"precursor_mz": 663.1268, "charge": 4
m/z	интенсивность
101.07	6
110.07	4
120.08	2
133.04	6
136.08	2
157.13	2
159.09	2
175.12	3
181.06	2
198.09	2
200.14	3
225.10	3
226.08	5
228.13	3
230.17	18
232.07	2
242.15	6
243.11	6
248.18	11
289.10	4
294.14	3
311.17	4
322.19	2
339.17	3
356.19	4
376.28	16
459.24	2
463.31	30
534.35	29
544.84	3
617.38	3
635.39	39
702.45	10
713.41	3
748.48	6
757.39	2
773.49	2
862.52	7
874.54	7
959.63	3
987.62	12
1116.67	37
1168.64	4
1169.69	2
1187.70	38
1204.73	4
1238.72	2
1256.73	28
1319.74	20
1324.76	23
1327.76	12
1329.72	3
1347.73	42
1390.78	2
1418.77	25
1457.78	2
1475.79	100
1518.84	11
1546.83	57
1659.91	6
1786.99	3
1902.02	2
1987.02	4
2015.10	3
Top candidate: [TMT6plex]-K[TMT6plex]DATLEAC[Carbamidomethyl]AGALQNLTASK[TMT6plex] (near certain, 99%)
Molecular formula: C105[13C]12H200N27[15N]3O36S
Calculated mass: 2648.4776 Da
Intensity explained: 80%
Cleavages seen: 17 of 18
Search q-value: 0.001
Protein's organism: Homo sapiens
Precursor neutral mass: 2648.478 Da
Residues whose order the peaks leave open: K1-D2
Ions assigned:
m/z 101.07: immonium Q
m/z 133.04: immonium C(cam)
m/z 200.14: int NL-CO
m/z 228.13: int NL
m/z 230.17: cleaved tag
m/z 232.07: int AC[Carbamidomethyl]
m/z 242.15: int LQ
m/z 243.11: int QN
m/z 289.10: int C[Carbamidomethyl]AG
m/z 356.19: int LQN
m/z 376.28: y1
m/z 463.31: y2
m/z 534.35: y3
m/z 617.38: y4-H2O
m/z 635.39: y4
m/z 702.45: b2
m/z 748.48: y5
m/z 773.49: b3
m/z 862.52: y6
m/z 874.54: b4
m/z 959.63: a5
m/z 987.62: b5
m/z 1116.67: b6
m/z 1169.69: b7-H2O
m/z 1187.70: b7
m/z 1319.74: a8
m/z 1329.72: b8-H2O
m/z 1347.73: b8
m/z 1390.78: a9
m/z 1418.77: b9
m/z 1457.78: b10-H2O
m/z 1475.79: b10
m/z 1518.84: a11
m/z 1546.83: b11
m/z 1659.91: b12
m/z 1902.02: b14
m/z 2015.10: b15

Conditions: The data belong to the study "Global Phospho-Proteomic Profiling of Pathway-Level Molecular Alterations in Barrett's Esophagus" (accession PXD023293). Biological source: Homo sapiens. Sample conditions: material: esophageal biopsy; multiplexed: Barrett's esophagus, paired adjacent normal and non-Barrett's control biopsies. Enzymatic digestion was performed using trypsin. Analysis was carried out on Q Exactive HF-X. Note that fragments of known charge are reported as if singly charged.